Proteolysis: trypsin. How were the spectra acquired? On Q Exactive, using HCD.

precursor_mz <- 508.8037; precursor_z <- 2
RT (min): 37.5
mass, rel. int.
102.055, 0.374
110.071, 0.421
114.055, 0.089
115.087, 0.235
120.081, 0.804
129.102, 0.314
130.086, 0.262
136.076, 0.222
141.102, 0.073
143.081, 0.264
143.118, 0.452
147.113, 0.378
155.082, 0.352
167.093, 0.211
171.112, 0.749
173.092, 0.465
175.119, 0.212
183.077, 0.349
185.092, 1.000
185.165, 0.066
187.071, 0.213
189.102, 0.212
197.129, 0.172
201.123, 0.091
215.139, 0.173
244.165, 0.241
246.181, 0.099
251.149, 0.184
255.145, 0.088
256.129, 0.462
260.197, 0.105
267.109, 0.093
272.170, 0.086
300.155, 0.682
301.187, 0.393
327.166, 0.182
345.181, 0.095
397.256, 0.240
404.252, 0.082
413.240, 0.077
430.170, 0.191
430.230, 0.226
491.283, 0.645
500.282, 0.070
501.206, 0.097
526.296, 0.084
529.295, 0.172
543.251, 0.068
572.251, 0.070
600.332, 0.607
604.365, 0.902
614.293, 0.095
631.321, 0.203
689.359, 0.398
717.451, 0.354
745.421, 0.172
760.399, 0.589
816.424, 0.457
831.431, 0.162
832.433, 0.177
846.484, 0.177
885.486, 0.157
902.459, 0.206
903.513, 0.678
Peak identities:
imm. E	102.055
y1-H2O	129.102
y1-NH3	130.086
a2	143.118
y1	147.113
b2	171.112
y2	246.181
b3	300.155
y4	404.252
b4	413.240
y5	491.283
y6	604.365
y7	717.451
y9	903.513
Match: LGEIISGTVK
Assignment confidence: very high, 99%
Modifications: none | Formula: C45H81N11O15 | Calculated mass: 1015.5914 Da | Matched intensity: 33% | Bond coverage: 8 of 9 | Neutral mass: 1015.593 Da